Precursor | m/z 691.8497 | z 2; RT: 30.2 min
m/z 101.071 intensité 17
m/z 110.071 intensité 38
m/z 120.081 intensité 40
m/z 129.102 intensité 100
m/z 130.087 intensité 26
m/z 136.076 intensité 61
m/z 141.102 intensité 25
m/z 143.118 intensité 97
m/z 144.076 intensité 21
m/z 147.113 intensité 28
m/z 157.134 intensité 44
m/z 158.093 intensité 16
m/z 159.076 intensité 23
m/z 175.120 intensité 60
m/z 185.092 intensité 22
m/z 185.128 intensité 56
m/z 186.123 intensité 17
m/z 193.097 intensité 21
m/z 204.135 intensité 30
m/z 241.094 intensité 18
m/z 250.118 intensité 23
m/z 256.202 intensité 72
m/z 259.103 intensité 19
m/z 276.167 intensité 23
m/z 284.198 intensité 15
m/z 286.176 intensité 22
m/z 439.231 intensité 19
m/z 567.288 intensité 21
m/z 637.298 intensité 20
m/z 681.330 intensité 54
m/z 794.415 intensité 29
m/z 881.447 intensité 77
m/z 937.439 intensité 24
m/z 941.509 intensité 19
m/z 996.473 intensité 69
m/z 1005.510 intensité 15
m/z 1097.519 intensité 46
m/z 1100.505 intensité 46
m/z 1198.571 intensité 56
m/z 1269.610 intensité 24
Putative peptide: IATTDSLNQYTR
Probability correct: 99%
Mods: none | Molecular formula: C58H95N17O22 | Calculated mass: 1381.6838 Da | Precursor mass error: +0.8 ppm | Matched intensity: 48% | Backbone bonds with an ion: 11 of 11 | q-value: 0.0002 | Order taken from the database: none
Ion assignments: 175.12 is y1 | 276.17 is y2 | 439.23 is y3 | 567.29 is y4 | 681.33 is y5 | 794.42 is y6 | 881.45 is y7 | 996.47 is y8 | 1097.52 is y9 | 1198.57 is y10 | 1269.61 is y11 | 185.13 is b2 | 286.18 is b3 | 158.09 is y1-NH3 | 157.13 is a2 | 101.07 is imm. Q | 136.08 is imm. Y

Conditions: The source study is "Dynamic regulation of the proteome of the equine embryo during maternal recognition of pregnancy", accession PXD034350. Sample origin: Equus caballus. Conditions of this sample: material: embryo (conceptus). The peptides come from proteins digested with trypsin. MS instrument: Q Exactive HF | fragmentation: HCD.